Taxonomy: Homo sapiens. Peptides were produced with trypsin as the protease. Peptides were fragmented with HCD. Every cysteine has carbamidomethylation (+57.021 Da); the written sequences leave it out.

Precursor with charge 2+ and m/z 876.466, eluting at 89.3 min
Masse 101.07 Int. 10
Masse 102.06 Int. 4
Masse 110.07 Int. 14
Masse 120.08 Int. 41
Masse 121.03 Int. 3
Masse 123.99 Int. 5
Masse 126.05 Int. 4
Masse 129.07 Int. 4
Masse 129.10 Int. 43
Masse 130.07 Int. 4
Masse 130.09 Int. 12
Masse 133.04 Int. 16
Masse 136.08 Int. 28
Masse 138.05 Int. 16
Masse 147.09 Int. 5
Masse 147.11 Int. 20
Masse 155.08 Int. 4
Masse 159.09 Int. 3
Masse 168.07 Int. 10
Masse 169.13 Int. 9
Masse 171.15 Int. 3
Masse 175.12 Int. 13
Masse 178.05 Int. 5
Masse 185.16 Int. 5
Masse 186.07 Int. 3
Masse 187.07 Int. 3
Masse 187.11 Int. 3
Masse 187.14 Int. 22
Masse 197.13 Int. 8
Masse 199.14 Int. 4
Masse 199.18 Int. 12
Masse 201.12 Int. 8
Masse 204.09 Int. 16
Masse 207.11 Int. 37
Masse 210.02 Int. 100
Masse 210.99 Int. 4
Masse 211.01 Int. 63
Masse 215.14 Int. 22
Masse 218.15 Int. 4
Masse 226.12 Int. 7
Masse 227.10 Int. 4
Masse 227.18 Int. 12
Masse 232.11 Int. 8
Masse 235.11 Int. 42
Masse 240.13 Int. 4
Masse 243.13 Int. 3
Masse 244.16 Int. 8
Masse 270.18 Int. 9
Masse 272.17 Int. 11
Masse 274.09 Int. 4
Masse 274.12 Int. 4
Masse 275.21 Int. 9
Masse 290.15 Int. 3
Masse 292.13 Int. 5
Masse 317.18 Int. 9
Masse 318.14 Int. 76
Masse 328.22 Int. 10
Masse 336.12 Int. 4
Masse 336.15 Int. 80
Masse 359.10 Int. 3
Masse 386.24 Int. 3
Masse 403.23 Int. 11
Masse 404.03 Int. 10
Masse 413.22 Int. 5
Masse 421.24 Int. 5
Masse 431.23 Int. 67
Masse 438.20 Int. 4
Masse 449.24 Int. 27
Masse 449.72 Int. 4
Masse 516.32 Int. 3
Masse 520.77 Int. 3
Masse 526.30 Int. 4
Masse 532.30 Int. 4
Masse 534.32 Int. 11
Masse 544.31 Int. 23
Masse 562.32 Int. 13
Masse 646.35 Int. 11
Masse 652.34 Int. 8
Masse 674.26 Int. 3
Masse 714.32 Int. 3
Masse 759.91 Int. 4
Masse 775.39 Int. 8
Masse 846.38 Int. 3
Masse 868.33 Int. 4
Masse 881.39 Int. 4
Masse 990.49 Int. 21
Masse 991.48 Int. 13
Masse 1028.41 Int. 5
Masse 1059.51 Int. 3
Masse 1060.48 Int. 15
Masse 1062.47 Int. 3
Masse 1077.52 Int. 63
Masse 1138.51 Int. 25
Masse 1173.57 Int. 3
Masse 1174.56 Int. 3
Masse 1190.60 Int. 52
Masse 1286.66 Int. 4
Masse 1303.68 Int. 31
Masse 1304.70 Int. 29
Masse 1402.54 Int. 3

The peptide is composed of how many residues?
Its length is 15 residues.

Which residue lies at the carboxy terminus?
It is lysine (K).

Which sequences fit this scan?
SFTILLSNTENQEKK - almost certain

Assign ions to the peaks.
  101.07 Imm-Q
  102.06 Imm-E
  120.08 Imm-F
  129.10 y1-H2O
  130.09 y1-NH3
  147.11 y1
  187.14 internal TI-CO
  197.13 internal TI-H2O
  199.18 internal IL-CO
  201.12 internal LS
  207.11 a2
  215.14 internal TI
  227.18 internal IL
  235.11 b2
  275.21 y2
  318.14 b3-H2O
  328.22 internal TIL
  336.15 b3
  386.24 y3-H2O
  421.24 a4
  431.23 b4-H2O
  449.24 b4
  532.30 y4
  534.32 a5
  544.31 b5-H2O
  562.32 b5
  646.35 y5
  652.34 y11 2+
  775.39 y6
  990.49 y8
  1059.51 y9-H2O
  1060.48 y9-NH3
  1077.52 y9
  1173.57 y10-NH3
  1190.60 y10
  1286.66 y11-NH3
  1303.68 y11

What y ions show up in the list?
y1, y2, y4, y5, y6, y8, y9, y10 and y11.

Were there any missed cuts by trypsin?
1 missed, following K14.